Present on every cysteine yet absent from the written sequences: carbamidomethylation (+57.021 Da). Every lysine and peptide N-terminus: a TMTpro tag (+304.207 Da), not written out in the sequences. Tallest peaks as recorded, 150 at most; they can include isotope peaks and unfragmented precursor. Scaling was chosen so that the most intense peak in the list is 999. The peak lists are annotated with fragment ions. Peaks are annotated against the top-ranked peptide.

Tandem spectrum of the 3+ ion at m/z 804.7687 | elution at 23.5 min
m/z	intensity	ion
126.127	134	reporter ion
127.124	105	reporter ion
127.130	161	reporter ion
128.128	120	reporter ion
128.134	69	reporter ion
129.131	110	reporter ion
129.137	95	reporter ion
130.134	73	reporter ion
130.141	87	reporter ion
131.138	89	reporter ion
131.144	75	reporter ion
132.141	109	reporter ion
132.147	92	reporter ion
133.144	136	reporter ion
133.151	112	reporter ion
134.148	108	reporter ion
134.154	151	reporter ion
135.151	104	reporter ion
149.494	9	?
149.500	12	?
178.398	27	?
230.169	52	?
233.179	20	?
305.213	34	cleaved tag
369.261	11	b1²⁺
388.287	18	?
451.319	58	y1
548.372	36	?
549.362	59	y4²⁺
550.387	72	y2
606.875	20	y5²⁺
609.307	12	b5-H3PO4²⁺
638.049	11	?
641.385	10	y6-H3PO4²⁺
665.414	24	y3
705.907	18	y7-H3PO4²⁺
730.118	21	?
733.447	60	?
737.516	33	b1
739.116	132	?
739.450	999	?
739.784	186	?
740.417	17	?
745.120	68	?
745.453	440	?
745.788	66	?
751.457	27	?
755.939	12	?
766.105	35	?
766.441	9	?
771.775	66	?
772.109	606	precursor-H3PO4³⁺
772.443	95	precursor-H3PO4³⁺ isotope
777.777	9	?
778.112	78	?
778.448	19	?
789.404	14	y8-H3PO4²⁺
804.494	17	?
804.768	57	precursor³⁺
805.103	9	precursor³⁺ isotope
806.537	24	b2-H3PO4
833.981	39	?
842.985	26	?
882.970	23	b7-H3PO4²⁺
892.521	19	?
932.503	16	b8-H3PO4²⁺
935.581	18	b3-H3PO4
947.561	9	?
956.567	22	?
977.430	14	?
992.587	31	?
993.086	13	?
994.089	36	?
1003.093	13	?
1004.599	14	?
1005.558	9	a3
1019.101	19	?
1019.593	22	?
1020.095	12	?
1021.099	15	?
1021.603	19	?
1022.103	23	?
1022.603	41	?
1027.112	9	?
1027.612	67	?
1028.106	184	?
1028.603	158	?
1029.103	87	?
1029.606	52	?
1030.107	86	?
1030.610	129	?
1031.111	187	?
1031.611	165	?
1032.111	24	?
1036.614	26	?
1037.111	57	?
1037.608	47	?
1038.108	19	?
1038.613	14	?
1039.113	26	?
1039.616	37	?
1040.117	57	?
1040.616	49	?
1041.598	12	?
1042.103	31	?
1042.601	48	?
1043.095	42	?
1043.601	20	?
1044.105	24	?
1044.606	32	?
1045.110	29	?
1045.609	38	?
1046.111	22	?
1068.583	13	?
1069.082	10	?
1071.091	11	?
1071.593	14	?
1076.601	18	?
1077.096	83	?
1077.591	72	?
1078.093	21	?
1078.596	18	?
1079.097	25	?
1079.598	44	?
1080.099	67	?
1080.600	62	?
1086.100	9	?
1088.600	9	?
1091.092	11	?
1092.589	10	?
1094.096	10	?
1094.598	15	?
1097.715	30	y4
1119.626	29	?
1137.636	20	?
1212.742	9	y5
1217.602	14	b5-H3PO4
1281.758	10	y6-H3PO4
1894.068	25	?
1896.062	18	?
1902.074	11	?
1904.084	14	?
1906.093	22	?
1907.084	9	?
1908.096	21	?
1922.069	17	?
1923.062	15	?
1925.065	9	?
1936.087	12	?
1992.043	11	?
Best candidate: KS[Phospho]ES[Phospho]DKDVK, secure, 99%
Formula: C74[13C]28H176N16[15N]8O36P2 | Monoisotopic mass: 2411.2856 Da | Precursor mass error: -0.6 ppm | Protein match: Serine/arginine-rich splicing factor 11 (SRSF11, Q05519) | Organism: Homo sapiens | Observed mass: 2411.284 Da

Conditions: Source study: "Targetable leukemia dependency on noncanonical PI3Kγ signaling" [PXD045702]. The sample was sourced from Homo sapiens. Cleavage enzyme: trypsin. The instrument was Orbitrap Fusion Lumos, and the fragmentation method was HCD.